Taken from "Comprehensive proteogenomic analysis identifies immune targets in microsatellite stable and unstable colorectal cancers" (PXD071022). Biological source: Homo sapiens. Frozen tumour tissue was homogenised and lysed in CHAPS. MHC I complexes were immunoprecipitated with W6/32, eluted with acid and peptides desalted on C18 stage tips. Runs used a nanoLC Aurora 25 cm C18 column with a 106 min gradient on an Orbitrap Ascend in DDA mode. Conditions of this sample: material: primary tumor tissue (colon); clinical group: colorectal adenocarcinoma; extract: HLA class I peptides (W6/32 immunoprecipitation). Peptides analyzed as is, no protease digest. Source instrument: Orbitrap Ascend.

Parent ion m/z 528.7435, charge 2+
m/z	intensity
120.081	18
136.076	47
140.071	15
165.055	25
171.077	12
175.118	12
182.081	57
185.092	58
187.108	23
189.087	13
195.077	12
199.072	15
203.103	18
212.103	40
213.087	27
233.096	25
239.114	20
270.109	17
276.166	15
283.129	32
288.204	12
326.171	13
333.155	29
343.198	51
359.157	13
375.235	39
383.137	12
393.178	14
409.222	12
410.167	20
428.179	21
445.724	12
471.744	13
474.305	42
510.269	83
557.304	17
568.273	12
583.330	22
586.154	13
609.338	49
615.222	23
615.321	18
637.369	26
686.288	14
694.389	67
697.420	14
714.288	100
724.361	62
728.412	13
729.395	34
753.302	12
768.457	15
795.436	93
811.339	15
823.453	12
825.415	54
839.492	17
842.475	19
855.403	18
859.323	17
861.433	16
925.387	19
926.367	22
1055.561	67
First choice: THNM(ox)DVPNI
Confidence in the match: 90%
PTMs: oxidation on M4; Error: +1.8 ppm; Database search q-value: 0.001; Neutral mass: 1055.472 Da; Order not shown by the fragments: T1-H2, N3-D5
Assignments: 714.288 is b6; 343.198 is y3; 615.222 is b5; 239.114 is b2; 925.387 is b8; 811.339 is b7; 326.171 is y3-NH3